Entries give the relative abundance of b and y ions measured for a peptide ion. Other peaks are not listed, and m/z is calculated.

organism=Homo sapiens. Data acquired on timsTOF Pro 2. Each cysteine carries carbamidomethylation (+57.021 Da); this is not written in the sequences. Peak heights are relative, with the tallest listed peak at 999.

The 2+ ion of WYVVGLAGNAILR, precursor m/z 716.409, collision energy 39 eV
288.203 35 y2
350.150 408 b2
401.287 87 y3
449.218 200 b3
472.324 52 y4
548.287 59 b4
586.367 138 y5
605.308 83 b5
643.389 284 y6
714.426 457 y7
718.392 76 b6
789.429 59 b7
827.510 286 y8
846.451 10 b8
884.531 999 y9
983.600 484 y10
1031.531 56 b10
1082.668 433 y11
1245.731 56 y12

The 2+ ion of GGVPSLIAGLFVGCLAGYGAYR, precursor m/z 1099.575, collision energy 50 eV
624.372 783 b7
686.326 453 y6
695.409 886 b8
752.430 803 b9
757.363 783 y7
865.514 999 b10
870.447 700 y8
1012.583 525 b11
1087.499 484 y10
1111.651 453 b12
1333.636 598 y12

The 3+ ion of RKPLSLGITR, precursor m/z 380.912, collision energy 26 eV
276.167 127 y2
285.203 105 b2
348.232 133 b6(2+)
376.742 114 b7(2+)
389.251 165 y3
446.272 999 y4
495.340 180 b4
559.356 631 y5
582.372 205 b5
646.388 445 y6
695.456 53 b6
752.478 114 b7
759.472 59 y7
856.525 88 y8

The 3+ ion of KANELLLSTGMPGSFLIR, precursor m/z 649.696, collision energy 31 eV
395.235 627 y7(2+)
556.309 325 b5
669.393 782 b6
692.409 457 y6
782.477 302 b7
789.462 999 y7
1027.578 619 b10
1158.619 550 b11

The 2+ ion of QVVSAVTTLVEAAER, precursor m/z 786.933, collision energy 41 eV
327.203 457 b3
375.199 250 y3
414.235 305 b4
446.236 279 y4
485.272 258 b5
575.278 279 y5
584.340 330 b6
674.347 999 y6
685.388 38 b7
786.436 237 b8
787.431 262 y7
888.479 326 y8
989.526 660 y9
1088.595 681 y10
1159.632 233 y11
1246.664 148 y12
1345.732 165 y13

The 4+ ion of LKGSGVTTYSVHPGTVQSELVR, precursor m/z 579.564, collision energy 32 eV
302.177 676 y5(2+)
387.271 747 y3
443.261 604 b5
516.314 532 y4
603.346 934 y5
643.377 783 b7
704.881 999 y13(2+)
731.405 633 y6
743.388 719 b15(2+)
744.425 575 b8
786.412 676 y14(2+)
792.923 352 b16(2+)
830.473 172 y7
836.936 963 y15(2+)
856.952 776 b17(2+)
1085.595 367 y10
1101.579 288 y21(2+)
1230.648 783 b12

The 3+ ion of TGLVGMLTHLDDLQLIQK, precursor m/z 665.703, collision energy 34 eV
272.160 414 b3
275.171 312 y2
371.229 329 b4
388.255 246 y3
501.340 234 y4
569.800 141 b11(2+)
611.843 185 y10(2+)
627.313 341 b12(2+)
629.398 102 y5
662.367 402 y11(2+)
683.855 88 b13(2+)
718.909 234 y12(2+)
742.482 105 y6
747.885 163 b14(2+)
784.429 244 y13(2+)
804.427 173 b15(2+)
812.940 999 y14(2+)
857.509 205 y7
862.474 278 y15(2+)
919.016 212 y16(2+)
947.527 380 y17(2+)
972.536 241 y8
1085.620 163 y9
1222.679 22 y10

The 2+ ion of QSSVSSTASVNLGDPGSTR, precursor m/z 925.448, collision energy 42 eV
402.198 524 b4
517.273 319 y5
689.321 999 y7
916.448 361 y9
1102.549 397 y11
1574.729 64 b17

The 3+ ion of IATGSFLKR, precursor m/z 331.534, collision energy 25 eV
416.298 561 y3
440.256 469 y8(2+)
563.366 607 y4
650.398 707 y5
707.420 999 y6
808.468 453 y7

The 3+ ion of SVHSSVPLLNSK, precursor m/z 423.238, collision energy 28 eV
324.167 266 b3
336.208 528 y6(2+)
348.188 252 y3
411.199 165 b4
461.272 646 y4
498.231 155 b5
574.356 999 y5
597.299 461 b6
671.409 599 y6
694.352 135 b7
807.436 74 b8

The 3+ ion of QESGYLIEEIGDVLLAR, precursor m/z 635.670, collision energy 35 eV
246.156 96 y2
258.108 169 b2
343.713 113 y6(2+)
359.240 69 y3
402.162 107 b4
428.766 144 y8(2+)
472.324 127 y4
565.225 99 b5
571.393 269 y5
678.309 227 b6
686.420 101 y6
743.441 999 y7
791.393 83 b7
856.525 129 y8
920.436 123 b8
985.568 134 y9
1049.479 74 b9
1114.610 99 y10
1162.563 58 b10

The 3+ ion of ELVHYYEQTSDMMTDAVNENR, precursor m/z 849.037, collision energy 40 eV
479.261 682 b4
532.247 407 y4
631.316 386 y5
683.302 765 b11(2+)
702.353 620 y6
742.311 531 y13(2+)
748.822 827 b12(2+)
805.388 276 b6
817.380 489 y7
870.862 703 y15(2+)
918.428 765 y8
934.430 531 b7
1049.468 296 y9
1062.489 999 b8
1102.455 496 y18(2+)
1163.537 269 b9
1180.509 269 y10
1496.636 310 b12

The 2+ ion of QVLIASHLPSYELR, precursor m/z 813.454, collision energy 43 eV
228.134 237 b2
288.203 253 y2
341.218 327 b3
417.246 186 y3
454.302 121 b4
525.340 96 b5
580.309 114 y4
612.372 159 b6
667.341 54 y5
749.430 240 b7
764.394 999 y6
862.515 298 b8
877.478 280 y7
959.567 166 b9
1014.537 146 y8
1101.569 670 y9
1172.606 320 y10
1285.690 188 y11
1338.705 96 b12
1398.774 78 y12